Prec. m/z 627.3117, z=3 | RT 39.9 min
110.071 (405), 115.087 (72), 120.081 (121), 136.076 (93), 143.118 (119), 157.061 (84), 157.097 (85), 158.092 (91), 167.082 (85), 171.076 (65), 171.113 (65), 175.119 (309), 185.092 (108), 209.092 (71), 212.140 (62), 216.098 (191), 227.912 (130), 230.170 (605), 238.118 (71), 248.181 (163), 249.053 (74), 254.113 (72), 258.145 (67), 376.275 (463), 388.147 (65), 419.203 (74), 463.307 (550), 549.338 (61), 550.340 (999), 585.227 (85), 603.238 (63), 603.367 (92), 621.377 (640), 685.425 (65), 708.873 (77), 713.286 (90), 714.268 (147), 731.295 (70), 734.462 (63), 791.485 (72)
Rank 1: TNGDSQQPSSSGLASSK[TMT6plex]
ID confidence: 0.99
PTMs: a TMT 6/10/11-plex tag on K17 | Monoisotopic mass: 1878.9122 Da | Intensity explained: 69% | Backbone bonds with an ion: 10 of 16 | Protein match: Nuclear pore complex protein Nup50 (NUP50, Q9UKX7) | Position in protein: 133-149 | Species: Homo sapiens | Order not shown by the fragments: T1-N2, G3-D4, S5-Q6, P8-S11
Peaks accounted for:
y1: 376.28
y2: 463.31
y3: 550.34
y4: 621.38
y5: 734.46
y6: 791.49
b2: 216.10
b4: 388.15
b6: 603.24
b7: 731.30
y4-H2O: 603.37
b6-H2O: 585.23
b7-H2O: 713.29
b7-NH3: 714.27
GL-CO internal: 143.12
PS-CO internal: 157.10
PS-H2O internal: 167.08
GL internal: 171.11
PS internal: 185.09
SGL internal: 258.15
cleaved tag: 230.17

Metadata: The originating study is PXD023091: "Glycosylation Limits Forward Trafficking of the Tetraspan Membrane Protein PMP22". Biological source: Homo sapiens. Proteins were subjected to digestion with trypsin. Dissociation method: HCD.